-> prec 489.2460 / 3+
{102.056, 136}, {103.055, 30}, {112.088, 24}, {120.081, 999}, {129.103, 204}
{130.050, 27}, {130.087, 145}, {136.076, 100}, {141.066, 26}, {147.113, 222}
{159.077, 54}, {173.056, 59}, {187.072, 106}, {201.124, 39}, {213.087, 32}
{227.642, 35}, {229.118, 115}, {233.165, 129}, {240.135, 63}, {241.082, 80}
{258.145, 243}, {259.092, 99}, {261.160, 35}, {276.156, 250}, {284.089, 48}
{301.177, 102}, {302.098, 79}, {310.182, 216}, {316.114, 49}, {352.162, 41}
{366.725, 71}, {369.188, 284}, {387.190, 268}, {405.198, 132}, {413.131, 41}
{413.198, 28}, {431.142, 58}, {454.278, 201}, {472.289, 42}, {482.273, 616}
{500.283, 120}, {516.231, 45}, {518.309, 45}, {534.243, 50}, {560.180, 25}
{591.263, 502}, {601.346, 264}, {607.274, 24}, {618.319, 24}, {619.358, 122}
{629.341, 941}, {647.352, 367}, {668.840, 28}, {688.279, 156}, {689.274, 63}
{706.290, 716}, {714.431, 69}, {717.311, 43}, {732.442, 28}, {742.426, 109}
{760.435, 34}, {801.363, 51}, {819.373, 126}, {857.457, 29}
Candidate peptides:
#1 ETRLFLDGEEEK (confidence 0.99)
Formula: C63H100N16O24
Calculated mass: 1464.7096 Da
Matched intensity: 85%
Backbone bonds with an ion: 10 of 11
From protein: L-aminoadipate-semialdehyde dehydrogenase-phosphopantetheinyl transferase (AASDHPPT, Q9NRN7)
Position in protein: 215-226
Precursor neutral mass: 1464.716 Da
Fragment ions:
{102.056, 136} a(1), {103.055, 30} ?, {112.088, 24} imm. R-17, {120.081, 999} imm. F, {129.103, 204} y(1)-18
{130.050, 27} ?, {130.087, 145} y(1)-17, {136.076, 100} ?, {141.066, 26} ?, {147.113, 222} y(1)
{159.077, 54} internal-GE-28, {173.056, 59} internal-DG, {187.072, 106} internal-GE, {201.124, 39} internal-LD-28, {213.087, 32} b(2)-18
{227.642, 35} ?, {229.118, 115} internal-LD, {233.165, 129} internal-LF-28, {240.135, 63} ?, {241.082, 80} internal-EE-18
{258.145, 243} y(2)-18, {259.092, 99} internal-EE, {261.160, 35} internal-LF, {276.156, 250} y(2), {284.089, 48} internal-DGE-18
{301.177, 102} ?, {302.098, 79} internal-DGE, {310.182, 216} ?, {316.114, 49} internal-GEE, {352.162, 41} ?
{366.725, 71} ?, {369.188, 284} b(3)-18, {387.190, 268} y(3)-18, {405.198, 132} y(3), {413.131, 41} ?
{413.198, 28} ?, {431.142, 58} internal-DGEE, {454.278, 201} ?, {472.289, 42} a(4), {482.273, 616} b(4)-18
{500.283, 120} b(4), {516.231, 45} y(4)-18, {518.309, 45} internal-TRLF, {534.243, 50} y(4), {560.180, 25} ?
{591.263, 502} y(5), {601.346, 264} ?, {607.274, 24} ?, {618.319, 24} y(10)^2+, {619.358, 122} a(5)
{629.341, 941} b(5)-18, {647.352, 367} b(5), {668.840, 28} y(11)^2+, {688.279, 156} y(6)-18, {689.274, 63} ?
{706.290, 716} y(6), {714.431, 69} ?, {717.311, 43} ?, {732.442, 28} a(6), {742.426, 109} b(6)-18
{760.435, 34} b(6), {801.363, 51} y(7)-18, {819.373, 126} y(7), {857.457, 29} b(7)-18

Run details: Sample organism: Homo sapiens. Experimental condition: method: Q Exactive, LC-MS/MS. Enzyme: trypsin. The fragments were produced by HCD.